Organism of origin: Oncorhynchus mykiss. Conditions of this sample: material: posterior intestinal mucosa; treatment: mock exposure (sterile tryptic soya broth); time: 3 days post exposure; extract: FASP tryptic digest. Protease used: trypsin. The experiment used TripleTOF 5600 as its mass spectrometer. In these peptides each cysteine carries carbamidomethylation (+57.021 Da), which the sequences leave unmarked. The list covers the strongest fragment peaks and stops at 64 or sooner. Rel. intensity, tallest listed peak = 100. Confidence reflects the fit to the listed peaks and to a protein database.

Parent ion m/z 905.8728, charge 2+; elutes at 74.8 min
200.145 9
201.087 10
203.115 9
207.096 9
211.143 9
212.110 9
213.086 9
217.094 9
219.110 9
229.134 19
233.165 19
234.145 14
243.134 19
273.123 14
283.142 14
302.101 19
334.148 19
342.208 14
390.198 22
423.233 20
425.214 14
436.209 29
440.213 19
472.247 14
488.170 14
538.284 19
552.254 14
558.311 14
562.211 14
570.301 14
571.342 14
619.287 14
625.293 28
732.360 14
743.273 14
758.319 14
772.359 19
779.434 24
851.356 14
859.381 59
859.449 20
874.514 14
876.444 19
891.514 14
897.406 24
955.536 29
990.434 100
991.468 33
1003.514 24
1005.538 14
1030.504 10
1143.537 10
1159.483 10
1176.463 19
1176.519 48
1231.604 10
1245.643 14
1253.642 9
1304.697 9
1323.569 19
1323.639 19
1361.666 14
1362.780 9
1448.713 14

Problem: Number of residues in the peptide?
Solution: The peptide has 15 residues.

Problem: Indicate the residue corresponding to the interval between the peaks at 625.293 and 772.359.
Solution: Gap: 147.066 | Match: phenylalanine (F) | Residue mass: 147.068

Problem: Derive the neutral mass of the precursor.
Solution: The m/z less the proton mass (1.00728), all multiplied by 2, is 1809.731 Da.

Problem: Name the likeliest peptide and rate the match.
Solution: ADDGEFWMSFSDFTR (very strong, 99%)

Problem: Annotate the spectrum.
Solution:
b(3): 302.101
y(3): 423.233
b(5): 488.170
y(5): 625.293
y(6): 772.359
y(7): 859.381
y(8): 990.434
y(9)-NH3: 1159.483
y(9): 1176.519
y(10): 1323.569

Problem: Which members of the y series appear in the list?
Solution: y3, y5, y6, y7, y8, y9 and y10.